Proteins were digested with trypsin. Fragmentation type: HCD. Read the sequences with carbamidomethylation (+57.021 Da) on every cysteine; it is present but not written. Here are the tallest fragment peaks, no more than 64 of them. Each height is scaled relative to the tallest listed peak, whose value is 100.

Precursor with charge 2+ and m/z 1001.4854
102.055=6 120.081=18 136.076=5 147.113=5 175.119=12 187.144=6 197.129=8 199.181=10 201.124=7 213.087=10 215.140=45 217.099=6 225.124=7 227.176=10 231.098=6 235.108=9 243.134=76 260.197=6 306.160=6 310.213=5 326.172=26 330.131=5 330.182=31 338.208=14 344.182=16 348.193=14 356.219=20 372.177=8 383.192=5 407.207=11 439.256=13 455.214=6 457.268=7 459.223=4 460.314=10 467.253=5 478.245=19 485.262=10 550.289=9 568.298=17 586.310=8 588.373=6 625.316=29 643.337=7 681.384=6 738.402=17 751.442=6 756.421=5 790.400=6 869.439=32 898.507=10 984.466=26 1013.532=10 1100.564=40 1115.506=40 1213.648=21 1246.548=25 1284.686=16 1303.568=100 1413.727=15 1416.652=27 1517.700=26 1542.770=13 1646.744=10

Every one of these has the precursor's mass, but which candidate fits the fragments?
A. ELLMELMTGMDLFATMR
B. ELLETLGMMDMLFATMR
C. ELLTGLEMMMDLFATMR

Option B.

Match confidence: very strong, 99%
Assigned peaks: 102.055 [a1+], 120.081 [immonium F], 175.119 [y1+], 199.181 [internal LL-CO], 213.087 [internal ET-H2O], 215.140 [a2+], 225.124 [b2-H2O+], 227.176 [internal LL], 231.098 [internal ET], 243.134 [b2+], 306.160 [y2+], 326.172 [internal LET-H2O], 338.208 [b3-H2O+], 344.182 [internal LET], 356.219 [b3+], 407.207 [y3+], 457.268 [a4+], 467.253 [b4-H2O+], 478.245 [y4+], 485.262 [b4+], 568.298 [b5-H2O+], 586.310 [b5+], 625.316 [y5+], 681.384 [b6-H2O+], 738.402 [y6+], 756.421 [b7+], 869.439 [y7+], 984.466 [y8+], 1115.506 [y9+], 1246.548 [y10+], 1303.568 [y11+], 1416.652 [y12+], 1517.700 [y13+], 1646.744 [y14+]